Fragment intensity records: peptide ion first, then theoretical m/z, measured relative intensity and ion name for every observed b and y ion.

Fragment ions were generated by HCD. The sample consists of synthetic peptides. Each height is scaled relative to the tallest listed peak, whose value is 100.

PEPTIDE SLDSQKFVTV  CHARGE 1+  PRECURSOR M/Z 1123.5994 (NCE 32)
201.123(19) b(2)
219.134(3) y(2)
316.150(33) b(3)
403.182(19) b(4)
531.241(25) b(5)
593.366(22) y(5)
659.336(18) b(6)
806.404(100) b(7)
808.456(2) y(7)
905.473(58) b(8)
923.483(2) y(8)
1006.520(11) b(9)

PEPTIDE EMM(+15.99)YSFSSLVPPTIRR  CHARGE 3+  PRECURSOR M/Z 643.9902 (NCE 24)
175.119(5) y(1)
261.090(3) b(2)
321.706(3) y(5)^2
370.232(43) y(6)^2
408.126(3) b(3)
419.767(5) y(7)^2
476.309(3) y(8)^2
519.825(8) y(9)^2
563.341(29) y(10)^2
636.875(42) y(11)^2
680.391(100) y(12)^2
739.457(4) y(6)
761.922(75) y(13)^2
835.440(17) y(14)^2

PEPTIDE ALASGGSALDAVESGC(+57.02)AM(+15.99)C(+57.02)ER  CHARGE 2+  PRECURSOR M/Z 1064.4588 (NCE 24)
175.119(13) y(1)
185.128(9) b(2)
256.166(6) b(3)
304.162(4) y(2)
343.198(6) b(4)
400.219(4) b(5)
457.241(5) b(6)
464.192(13) y(3)
544.273(16) b(7)
611.228(11) y(4)
615.310(22) b(8)
682.265(13) y(5)
728.394(21) b(9)
836.342(2) y(15)^2
842.295(10) y(6)
843.421(27) b(10)
864.853(2) y(16)^2
893.364(9) y(17)^2
899.317(37) y(7)
914.458(21) b(11)
936.880(20) y(18)^2
972.398(20) y(19)^2
986.349(64) y(8)
1013.526(22) b(12)
1028.940(2) y(20)^2
1115.391(100) y(9)
1142.569(17) b(13)
1214.460(39) y(10)
1229.601(6) b(14)
1285.497(28) y(11)
1400.524(52) y(12)
1446.653(3) b(16)
1513.608(27) y(13)
1517.690(2) b(17)
1584.645(14) y(14)
1664.725(3) b(18)
1671.677(6) y(15)
1728.699(4) y(16)
1785.720(5) y(17)
1872.752(1) y(18)
1953.799(2) b(20)

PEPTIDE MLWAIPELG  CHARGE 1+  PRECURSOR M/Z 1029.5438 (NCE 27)
245.132(5) b(2)
415.219(49) y(4)
431.211(22) b(3)
502.248(100) b(4)
528.303(6) y(5)
615.332(26) b(5)
841.428(3) b(7)

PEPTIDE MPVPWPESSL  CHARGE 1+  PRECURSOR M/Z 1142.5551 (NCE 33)
229.101(7) b(2)
306.166(8) y(3)
328.169(20) b(3)
425.222(8) b(4)
435.209(5) y(4)
532.261(100) y(5)
611.301(5) b(5)
718.341(11) y(6)
815.393(21) y(7)

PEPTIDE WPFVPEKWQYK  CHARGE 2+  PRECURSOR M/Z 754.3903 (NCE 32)
147.113(7) y(1)
284.139(12) b(2)
310.176(13) y(2)
431.208(32) b(3)
438.235(6) y(3)
489.756(15) y(7)^2
530.276(14) b(4)
539.290(4) y(8)^2
612.824(2) y(9)^2
624.314(15) y(4)
661.351(21) y(10)^2
681.338(1) b(10)^2
752.409(9) y(5)
756.372(1) b(6)
881.452(4) y(6)
884.466(2) b(7)
978.504(100) y(7)
1070.546(1) b(8)
1077.573(15) y(8)
1198.604(2) b(9)
1224.641(15) y(9)
1321.694(9) y(10)

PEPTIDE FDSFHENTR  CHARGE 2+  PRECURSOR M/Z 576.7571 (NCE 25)
175.119(5) y(1)
263.103(19) b(2)
276.167(3) y(2)
328.659(29) y(5)^2
350.135(15) b(3)
390.210(11) y(3)
402.193(18) y(6)^2
445.709(100) y(7)^2
497.203(1) b(4)
503.223(42) y(8)^2
519.252(35) y(4)
634.262(11) b(5)
656.311(54) y(5)
763.305(7) b(6)
803.379(13) y(6)
877.348(2) b(7)
890.411(26) y(7)
978.395(1) b(8)
1005.438(6) y(8)

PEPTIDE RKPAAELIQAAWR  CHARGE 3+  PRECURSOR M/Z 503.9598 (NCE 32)
175.119(22) y(1)
262.669(5) b(5)^2
327.190(15) b(6)^2
361.198(4) y(2)
383.732(50) b(7)^2
432.235(16) y(3)
440.274(5) b(8)^2
453.293(6) b(4)
503.272(88) y(4)
524.330(6) b(5)
631.331(100) y(5)
653.373(28) b(6)
744.415(35) y(6)
766.457(42) b(7)
857.499(8) y(7)
879.541(10) b(8)

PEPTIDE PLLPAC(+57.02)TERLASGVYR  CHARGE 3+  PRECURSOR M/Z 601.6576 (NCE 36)
175.119(10) y(1)
211.144(43) b(2)
324.228(4) b(3)
338.182(2) y(2)
421.281(1) b(4)
461.267(5) y(8)^2
525.788(1) y(9)^2
576.312(1) y(10)^2
576.316(1) b(10)^2
581.304(2) y(5)
652.341(4) y(6)
652.349(4) b(6)
656.327(5) y(11)^2
691.846(11) y(12)^2
740.372(100) y(13)^2
765.425(4) y(7)
796.914(35) y(14)^2
853.456(18) y(15)^2

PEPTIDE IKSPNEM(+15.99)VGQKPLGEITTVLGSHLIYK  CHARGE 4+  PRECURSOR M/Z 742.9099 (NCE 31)
147.113(18) y(1)
242.186(61) b(2)
254.150(3) y(6)^3
310.176(29) y(2)
329.218(31) b(3)
337.205(2) y(5)^2
380.721(3) y(6)^2
409.232(9) y(7)^2
423.260(11) y(3)
465.774(28) y(8)^2
515.308(10) y(9)^2
536.344(6) y(4)
542.284(8) b(15)^3
565.832(11) y(10)^2
581.001(5) y(16)^3
614.821(4) b(11)^2
616.356(9) y(11)^2
623.700(3) y(17)^3
673.403(9) y(5)
718.416(4) y(20)^3
719.890(3) b(13)^2
760.435(18) y(6)
765.930(6) y(14)^2
811.765(6) b(23)^3
812.922(40) b(15)^2
816.392(4) b(7)
817.457(100) y(7)
848.456(6) y(23)^3
849.460(9) b(24)^3
869.464(18) b(16)^2
870.998(25) y(16)^2
880.807(27) y(24)^3
887.154(5) b(25)^3
909.818(43) y(25)^3
915.460(7) b(8)
919.988(12) b(17)^2
930.541(72) y(8)
952.516(10) y(26)^3
970.512(18) b(18)^2
1020.046(10) b(19)^2
1027.586(9) y(19)^2
1029.609(19) y(9)
1077.120(5) y(20)^2
1100.541(7) b(10)
1130.657(17) y(10)
1228.635(4) b(11)
1231.704(16) y(11)

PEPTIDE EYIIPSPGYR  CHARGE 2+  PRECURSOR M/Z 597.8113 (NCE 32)
175.119(2) y(1)
290.148(1) y(5)^2
293.113(37) b(2)
338.182(1) y(2)
338.674(5) y(6)^2
395.216(1) y(7)^2
406.197(15) b(3)
492.257(6) y(4)
519.281(1) b(4)
579.289(3) y(5)
676.341(100) y(6)
789.425(16) y(7)
902.509(9) y(8)
1065.573(1) y(9)

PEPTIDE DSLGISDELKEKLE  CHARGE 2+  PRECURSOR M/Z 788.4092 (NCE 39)
148.060(14) y(1)
203.066(82) b(2)
261.145(17) y(2)
316.150(31) b(3)
373.172(100) b(4)
389.239(24) y(3)
486.256(7) b(5)
518.282(12) y(4)
545.785(4) y(9)^2
573.288(5) b(6)
602.327(1) y(10)^2
630.838(1) y(11)^2
646.377(20) y(5)
759.461(6) y(6)
817.357(1) b(8)
888.504(4) y(7)
1003.531(3) y(8)
1090.563(10) y(9)
1187.579(1) b(11)
1203.647(2) y(10)
1260.668(4) y(11)

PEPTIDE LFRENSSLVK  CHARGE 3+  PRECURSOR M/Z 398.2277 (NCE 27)
147.113(15) y(1)
180.136(1) y(3)^2
209.134(1) b(3)^2
223.652(1) y(4)^2
246.181(8) y(2)
261.160(1) b(2)
267.168(1) y(5)^2
273.655(1) b(4)^2
330.677(1) b(5)^2
359.265(4) y(3)
374.193(1) b(6)^2
417.261(1) b(3)
417.709(1) b(7)^2
446.297(6) y(4)
466.762(19) y(8)^2
523.785(1) b(9)^2
533.329(4) y(5)
540.296(100) y(9)^2
546.303(2) b(4)
647.372(1) y(6)
660.346(3) b(5)
747.378(1) b(6)
776.415(1) y(7)
834.410(13) b(7)
947.495(2) b(8)